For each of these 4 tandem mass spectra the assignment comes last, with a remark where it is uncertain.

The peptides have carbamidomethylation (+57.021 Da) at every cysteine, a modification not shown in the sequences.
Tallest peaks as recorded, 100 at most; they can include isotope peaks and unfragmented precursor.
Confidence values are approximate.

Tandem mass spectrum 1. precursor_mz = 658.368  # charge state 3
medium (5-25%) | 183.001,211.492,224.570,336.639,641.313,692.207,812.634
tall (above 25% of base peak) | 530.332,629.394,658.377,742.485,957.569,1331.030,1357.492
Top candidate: QTSDLIGSTLSQLVILER
Confidence: weak, 60%
Competing matches: something unlisted [weak, 40%]
Annotated peaks: 530.33 = y4; 629.39 = y5; 641.31 = b6-NH3; 742.49 = y6; 957.57 = y8

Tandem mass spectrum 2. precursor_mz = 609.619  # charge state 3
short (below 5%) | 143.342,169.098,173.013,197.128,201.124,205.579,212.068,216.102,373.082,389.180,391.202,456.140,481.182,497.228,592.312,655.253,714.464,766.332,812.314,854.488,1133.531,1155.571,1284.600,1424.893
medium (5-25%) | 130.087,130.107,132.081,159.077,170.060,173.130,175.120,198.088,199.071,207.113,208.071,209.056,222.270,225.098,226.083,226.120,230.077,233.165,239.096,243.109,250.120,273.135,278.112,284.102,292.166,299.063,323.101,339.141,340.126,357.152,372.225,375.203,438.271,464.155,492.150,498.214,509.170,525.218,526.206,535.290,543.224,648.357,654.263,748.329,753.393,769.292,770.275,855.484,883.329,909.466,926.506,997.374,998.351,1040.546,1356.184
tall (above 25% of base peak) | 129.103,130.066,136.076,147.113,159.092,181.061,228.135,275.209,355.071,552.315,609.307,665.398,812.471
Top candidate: QNNWEDNNFINYKK
Confidence: very strong, 99%
Annotated peaks: 129.10 = y1-H2O; 130.09 = y1-NH3; 130.11 = y1-H2O M+1; 136.08 = imm. Y; 147.11 = y1; 159.09 = imm. W; 225.10 = b2-H2O; 226.08 = b2-NH3; 228.14 = int(IN); 230.08 = int(DN); 243.11 = b2; 250.12 = int(NY-CO); 275.21 = y2; 278.11 = int(NY); 292.17 = int(YK); 339.14 = b3-H2O; 340.13 = b3-NH3; 357.15 = b3; 375.20 = int(NFI); 438.27 = y3; 525.22 = b4-H2O; 526.21 = b4-NH3; 535.29 = y4-NH3; 543.22 = b4; 552.32 = y4; 654.26 = b5-H2O; 655.25 = b5-NH3; 665.40 = y5; 769.29 = b6-H2O; 770.28 = b6-NH3; 812.47 = y6; 883.33 = b7-H2O; 909.47 = y7-NH3; 926.51 = y7; 997.37 = b8-H2O; 998.35 = b8-NH3; 1040.55 = y8; 1155.57 = y9; 1284.60 = y10

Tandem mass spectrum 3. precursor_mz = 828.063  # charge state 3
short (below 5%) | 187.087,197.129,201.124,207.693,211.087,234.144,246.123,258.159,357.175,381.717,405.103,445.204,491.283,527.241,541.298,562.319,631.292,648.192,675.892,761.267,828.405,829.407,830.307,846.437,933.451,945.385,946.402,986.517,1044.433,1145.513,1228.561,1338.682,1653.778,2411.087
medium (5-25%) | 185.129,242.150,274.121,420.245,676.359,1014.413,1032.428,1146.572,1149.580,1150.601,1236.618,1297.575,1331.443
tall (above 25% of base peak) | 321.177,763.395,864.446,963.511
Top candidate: AIIQDCEDSLTSWVTSNAAVSSK
Confidence: very strong, 99%
Species: Verticillium dahliae
Annotated peaks: 185.13 = b2; 201.12 = int(SL); 234.14 = y2; 242.15 = int(IQ); 321.18 = y3; 357.18 = int(IQD); 420.25 = y4; 491.28 = y5; 541.30 = b5; 562.32 = y6; 676.36 = y7; 763.40 = y8; 846.44 = y9-H2O; 864.45 = y9; 945.39 = b8; 963.51 = y10; 1014.41 = b9-H2O; 1032.43 = b9; 1145.51 = b10; 1149.58 = y11; 1228.56 = b11-H2O; 1236.62 = y12

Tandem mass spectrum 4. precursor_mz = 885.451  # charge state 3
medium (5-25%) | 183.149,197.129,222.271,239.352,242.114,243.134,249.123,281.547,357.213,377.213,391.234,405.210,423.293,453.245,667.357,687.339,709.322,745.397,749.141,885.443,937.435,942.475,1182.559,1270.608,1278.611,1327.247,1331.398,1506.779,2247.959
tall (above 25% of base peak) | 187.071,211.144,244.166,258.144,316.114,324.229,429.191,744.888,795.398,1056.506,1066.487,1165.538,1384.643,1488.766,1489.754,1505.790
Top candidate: TTGLGFGAPALGNLNDVNFQFEFPK
Confidence: strong, 90%
Annotated peaks: 242.11 = b3-H2O; 244.17 = y2; 391.23 = y3; 453.25 = int(PALGN); 667.36 = y5; 687.34 = b8-H2O; 795.40 = y6; 885.44 = parent(3+); 942.48 = y7; 1056.51 = y8; 1270.61 = y10; 1384.64 = y11

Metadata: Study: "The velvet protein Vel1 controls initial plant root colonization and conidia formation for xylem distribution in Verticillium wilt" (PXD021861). Sample source (organism): Verticillium dahliae JR2. The study characterises the four velvet proteins of the plant-pathogenic fungus Verticillium dahliae (Vel1, Vel2, Vel3, Vos1) in development, secondary metabolism and tomato infection. For the proteomics part, GFP-tagged velvet proteins were affinity-purified from vegetative mycelium with GFP-Trap beads and compared with free GFP and wild-type controls to find interaction partners. The peptides result from digestion with trypsin. Instrument = Q Exactive HF. These are deconvoluted peaks, so an ion of higher charge, the precursor included, can appear at its 1+ m/z.